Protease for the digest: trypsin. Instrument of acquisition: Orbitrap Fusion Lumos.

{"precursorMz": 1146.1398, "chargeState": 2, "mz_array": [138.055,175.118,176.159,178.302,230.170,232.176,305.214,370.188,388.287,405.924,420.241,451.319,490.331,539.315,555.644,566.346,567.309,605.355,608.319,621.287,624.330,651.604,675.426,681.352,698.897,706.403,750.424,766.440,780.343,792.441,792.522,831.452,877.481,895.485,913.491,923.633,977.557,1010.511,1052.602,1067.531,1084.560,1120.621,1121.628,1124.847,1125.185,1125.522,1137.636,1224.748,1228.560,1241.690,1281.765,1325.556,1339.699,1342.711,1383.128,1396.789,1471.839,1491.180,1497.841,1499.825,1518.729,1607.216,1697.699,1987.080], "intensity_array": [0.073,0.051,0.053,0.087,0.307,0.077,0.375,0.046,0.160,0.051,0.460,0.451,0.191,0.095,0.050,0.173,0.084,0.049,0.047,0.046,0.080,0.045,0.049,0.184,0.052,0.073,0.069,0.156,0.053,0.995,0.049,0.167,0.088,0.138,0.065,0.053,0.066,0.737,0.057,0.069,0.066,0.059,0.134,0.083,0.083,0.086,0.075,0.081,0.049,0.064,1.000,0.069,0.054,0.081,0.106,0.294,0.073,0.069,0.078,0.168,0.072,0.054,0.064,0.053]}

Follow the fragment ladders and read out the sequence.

The precursor m/z of 1146.1398 at charge 2+ translates to a neutral mass of 2290.265 Da.

Take water plus a proton (19.018) as the start and read the y series from the C-terminus:
y1 451.319: +432.301 = K(+304.21)
y2 566.346: +115.027 = D
y4 792.441: +226.095 = a gap (could be E + P, in either order)
y5 1224.748: +432.307 = K(+304.21)
y6 1281.765: +57.017 = G
y7 1396.789: +115.024 = tentatively D
y8 1497.841: +101.052 = T
What is left from the last y ion to MH+: 793.43 = a gap that this step does not resolve

From the N-terminus, the b series, with one proton (1.007) as its origin:
b1 420.241: +419.234 = D with the terminal +304.21
b2 567.309: +147.068 = F
b3 624.330: +57.021 = G
b4 681.352: +57.022 = G
b6 895.485: +214.133 = a gap (could be L/I + T, in either order)
b7 1010.511: +115.026 = tentatively D
b8 1067.531: +57.020 = G
b9 1499.825: +432.294 = K(+304.21)

Across the two ladders, b 681.352 to the complement of y 1497.841: 113.09 = L/I

Putting the steps together: (+304.21)-DFGGLT[gap 115.026]GK(+304.21)[gap 226.095]DK(+304.21). This is not a full sequence. L = Leu or Ile.

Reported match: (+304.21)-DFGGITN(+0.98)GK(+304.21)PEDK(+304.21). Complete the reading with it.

115.026 = N(+0.98) (calculated 115.027)
226.095 = PE (calculated 226.095)
Its calculated mass is 2290.263 Da, and the precursor gives 2290.265.

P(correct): 99%
Assigned peaks: cleaved tag at 305.214, b1 at 420.241, y1 at 451.319, int GK(+304.21) at 490.331, a2 at 539.315, y2 at 566.346, b2 at 567.309, int N(+0.98)GK(+304.21) at 605.355, b3 at 624.330, b4 at 681.352, y7 2+ at 698.897, int TN(+0.98)GK(+304.21) at 706.403, b9 2+ at 750.424, y4 at 792.441, b6-H2O at 877.481, b6 at 895.485, b7 at 1010.511, b8 at 1067.531, y5 at 1224.748, y6 at 1281.765, y7 at 1396.789, a9 at 1471.839, y8 at 1497.841, b9 at 1499.825